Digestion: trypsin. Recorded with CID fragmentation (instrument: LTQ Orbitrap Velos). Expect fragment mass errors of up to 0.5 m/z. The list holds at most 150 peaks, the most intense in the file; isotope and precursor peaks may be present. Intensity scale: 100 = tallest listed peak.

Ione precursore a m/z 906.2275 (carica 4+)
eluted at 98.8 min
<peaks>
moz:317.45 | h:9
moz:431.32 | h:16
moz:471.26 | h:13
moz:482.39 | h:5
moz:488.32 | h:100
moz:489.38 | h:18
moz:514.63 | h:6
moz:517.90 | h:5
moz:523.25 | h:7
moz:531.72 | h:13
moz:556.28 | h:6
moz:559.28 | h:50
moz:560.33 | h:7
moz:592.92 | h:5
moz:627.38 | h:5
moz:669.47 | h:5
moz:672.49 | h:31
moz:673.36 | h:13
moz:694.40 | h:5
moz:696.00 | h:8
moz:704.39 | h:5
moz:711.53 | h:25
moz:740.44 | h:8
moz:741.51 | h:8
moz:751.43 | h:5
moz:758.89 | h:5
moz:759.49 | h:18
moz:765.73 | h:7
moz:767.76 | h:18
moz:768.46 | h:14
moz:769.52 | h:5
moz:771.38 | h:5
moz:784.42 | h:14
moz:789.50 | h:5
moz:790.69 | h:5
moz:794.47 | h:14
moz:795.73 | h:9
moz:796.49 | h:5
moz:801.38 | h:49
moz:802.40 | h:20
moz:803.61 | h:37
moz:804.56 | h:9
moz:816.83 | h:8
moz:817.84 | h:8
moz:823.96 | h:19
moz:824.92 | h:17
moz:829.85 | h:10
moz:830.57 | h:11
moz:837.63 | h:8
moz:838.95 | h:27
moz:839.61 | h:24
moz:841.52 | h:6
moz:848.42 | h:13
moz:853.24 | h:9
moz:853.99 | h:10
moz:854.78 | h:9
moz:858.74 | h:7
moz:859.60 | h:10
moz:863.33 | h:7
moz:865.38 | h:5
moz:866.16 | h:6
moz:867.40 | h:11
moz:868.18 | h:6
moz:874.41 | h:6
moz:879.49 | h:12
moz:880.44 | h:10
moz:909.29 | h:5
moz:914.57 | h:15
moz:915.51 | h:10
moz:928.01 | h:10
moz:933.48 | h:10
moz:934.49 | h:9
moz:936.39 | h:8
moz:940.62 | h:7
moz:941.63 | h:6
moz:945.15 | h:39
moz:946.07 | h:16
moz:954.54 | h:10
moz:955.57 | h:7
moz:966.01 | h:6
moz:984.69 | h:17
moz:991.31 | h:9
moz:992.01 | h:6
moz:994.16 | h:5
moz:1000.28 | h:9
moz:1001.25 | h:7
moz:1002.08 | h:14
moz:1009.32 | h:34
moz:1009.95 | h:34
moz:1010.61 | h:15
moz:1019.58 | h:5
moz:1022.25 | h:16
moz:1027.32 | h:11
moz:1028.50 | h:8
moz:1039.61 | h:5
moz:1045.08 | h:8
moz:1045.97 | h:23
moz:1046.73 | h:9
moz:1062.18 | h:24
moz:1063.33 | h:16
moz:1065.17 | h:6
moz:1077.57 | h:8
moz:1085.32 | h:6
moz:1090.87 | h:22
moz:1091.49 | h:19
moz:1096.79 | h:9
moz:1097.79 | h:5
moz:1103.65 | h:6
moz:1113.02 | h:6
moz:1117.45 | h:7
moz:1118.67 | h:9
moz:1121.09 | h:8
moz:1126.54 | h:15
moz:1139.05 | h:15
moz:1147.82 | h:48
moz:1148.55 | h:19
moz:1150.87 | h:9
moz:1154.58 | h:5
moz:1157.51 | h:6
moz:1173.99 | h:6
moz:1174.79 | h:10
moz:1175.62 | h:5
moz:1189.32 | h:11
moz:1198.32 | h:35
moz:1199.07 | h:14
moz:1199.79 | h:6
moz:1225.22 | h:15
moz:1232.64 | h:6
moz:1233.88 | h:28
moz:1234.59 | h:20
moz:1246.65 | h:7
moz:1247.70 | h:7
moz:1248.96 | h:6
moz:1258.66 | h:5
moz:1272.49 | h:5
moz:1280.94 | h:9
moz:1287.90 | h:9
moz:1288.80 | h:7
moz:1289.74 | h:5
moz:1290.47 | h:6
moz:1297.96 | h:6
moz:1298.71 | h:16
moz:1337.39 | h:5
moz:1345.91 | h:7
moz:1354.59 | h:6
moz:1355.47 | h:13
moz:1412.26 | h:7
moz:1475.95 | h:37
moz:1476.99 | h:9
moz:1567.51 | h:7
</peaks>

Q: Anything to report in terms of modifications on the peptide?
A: Nope.

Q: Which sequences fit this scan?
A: GNYSERVGAGAPVYLAAVLEYLTAEILELAGNAAR, confident

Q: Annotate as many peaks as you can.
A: 488.32: y5, 559.28: y6, 801.38: y8, 1147.82: b22(2+), 945.15: b19(2+), 803.61: b16(2+), 1475.95: b28(2+), 1198.32: b23(2+), 1009.32: y19(2+), 1009.95: b20(2+), 672.49: y7, 1233.88: b24(2+), 838.95: b17(2+), 711.53: b14(2+), 802.40: y8 isotope, 489.38: y5 isotope, 431.32: y4, 1010.61: y10-NH3, 914.57: y9, 784.42: y8-NH3, 471.26: y5-NH3, 673.36: y7 isotope, 531.72: b11(2+), 1189.32: b23-H2O(2+) or y34(3+), 915.51: y9 isotope, 1096.79: y32(3+), 1280.94: y24(2+), 991.31: b10, 560.33: y6 isotope, 863.33: b8, 1258.66: b13

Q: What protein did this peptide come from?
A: Histone H2A type 1-B/E (H2AC4, P04908), residues 38 to 72; the same sequence is also encoded elsewhere (other genes: 2).

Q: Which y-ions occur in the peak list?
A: y4, y5, y6, y7, y8, y9, y19, y24 and y32.